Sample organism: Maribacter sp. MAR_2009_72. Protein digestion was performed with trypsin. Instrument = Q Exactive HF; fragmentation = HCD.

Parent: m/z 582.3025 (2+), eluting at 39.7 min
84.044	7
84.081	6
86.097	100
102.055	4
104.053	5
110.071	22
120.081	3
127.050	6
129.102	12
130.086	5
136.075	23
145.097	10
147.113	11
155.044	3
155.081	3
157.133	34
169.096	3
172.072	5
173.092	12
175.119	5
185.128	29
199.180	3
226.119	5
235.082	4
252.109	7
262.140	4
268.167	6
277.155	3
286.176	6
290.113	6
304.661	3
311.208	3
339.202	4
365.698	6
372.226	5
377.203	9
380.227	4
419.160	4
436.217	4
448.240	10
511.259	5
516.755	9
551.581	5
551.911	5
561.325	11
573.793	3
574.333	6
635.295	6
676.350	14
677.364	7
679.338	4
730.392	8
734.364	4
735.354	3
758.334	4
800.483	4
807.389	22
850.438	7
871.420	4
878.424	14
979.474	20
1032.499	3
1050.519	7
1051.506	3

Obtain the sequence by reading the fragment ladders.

The precursor appears at m/z 582.3025 with charge 2+; its neutral mass is 1162.590 Da.

y ions in order from the C-terminus, measured from water plus a proton (19.018):
y1 147.113: +128.095 = K
y3 377.203: +230.090 = a gap consistent with E + T, or M + V
y4 448.240: +71.037 = A
y5 561.325: +113.085 = L/I
y6 676.350: +115.025 = D
y7 807.389: +131.039 = M
y8 878.424: +71.035 = A
y9 979.474: +101.050 = T
y10 1050.519: +71.045 = A
MH+ exceeds the last y ion by 113.08, corresponding to L/I

Reading the b ions from the N-terminus, with a proton (1.007) as the start:
b2 185.128: +184.121 = a gap consistent with A + L/I
b3 286.176: +101.048 = T

From these steps alone: LATAMDLA[230.090]K. Mass does not tell L from I, so L stands for either.

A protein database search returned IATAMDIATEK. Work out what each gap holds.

230.090: TE, 230.090 by calculation
Whole peptide: calculated 1162.590 Da, measured 1162.590.

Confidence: high
Peaks accounted for: 147.113 = y1; 377.203 = y3; 448.240 = y4; 561.325 = y5; 676.350 = y6; 807.389 = y7; 878.424 = y8; 979.474 = y9; 1050.519 = y10; 185.128 = b2; 286.176 = b3; 129.102 = y1-H2O; 130.086 = y1-NH3; 1032.499 = y10-H2O; 516.755 = y10-H2O++; 268.167 = b3-H2O; 339.202 = b4-H2O; 157.133 = a2; 573.793 = parent-NH3++; 145.097 = internal AT-CO; 155.081 = internal AT-H2O; 173.092 = internal AT; 419.160 = internal TAMD; 84.044 = Imm-E-H2O; 84.081 = Imm-K-NH3; 86.097 = Imm-L/I; 102.055 = Imm-E; 104.053 = Imm-M